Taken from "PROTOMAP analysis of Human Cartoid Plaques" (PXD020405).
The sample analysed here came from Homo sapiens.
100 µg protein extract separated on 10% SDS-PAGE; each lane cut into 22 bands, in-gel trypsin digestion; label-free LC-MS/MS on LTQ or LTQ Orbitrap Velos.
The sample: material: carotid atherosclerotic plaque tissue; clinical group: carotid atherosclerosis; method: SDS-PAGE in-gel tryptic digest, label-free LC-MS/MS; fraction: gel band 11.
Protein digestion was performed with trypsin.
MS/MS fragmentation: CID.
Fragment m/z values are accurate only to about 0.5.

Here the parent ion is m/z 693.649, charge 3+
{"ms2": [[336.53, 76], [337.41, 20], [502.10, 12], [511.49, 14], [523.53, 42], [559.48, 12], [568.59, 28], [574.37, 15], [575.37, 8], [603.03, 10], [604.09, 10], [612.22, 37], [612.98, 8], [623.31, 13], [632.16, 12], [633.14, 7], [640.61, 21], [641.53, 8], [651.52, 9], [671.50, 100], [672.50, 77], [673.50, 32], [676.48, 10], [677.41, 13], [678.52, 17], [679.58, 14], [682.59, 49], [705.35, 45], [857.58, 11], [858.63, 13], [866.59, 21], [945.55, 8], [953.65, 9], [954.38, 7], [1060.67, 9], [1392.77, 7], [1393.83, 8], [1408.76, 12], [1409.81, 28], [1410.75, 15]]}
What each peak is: 671.50: y5+, 336.53: y5++, 523.53: b4+, 612.22: b12++, 568.59: b11++, 640.61: b13++, 574.37: y4+, 1408.76: b14+, 502.10: b10-H2O++, 559.48: b11-H2O++, 857.58: y7+
Peptide call: QQHEGAQGALDSGEPPQC(+57.02)R(+14.02), 0.40; alternatively anything else, 0.60
Observed mass: 2077.925 Da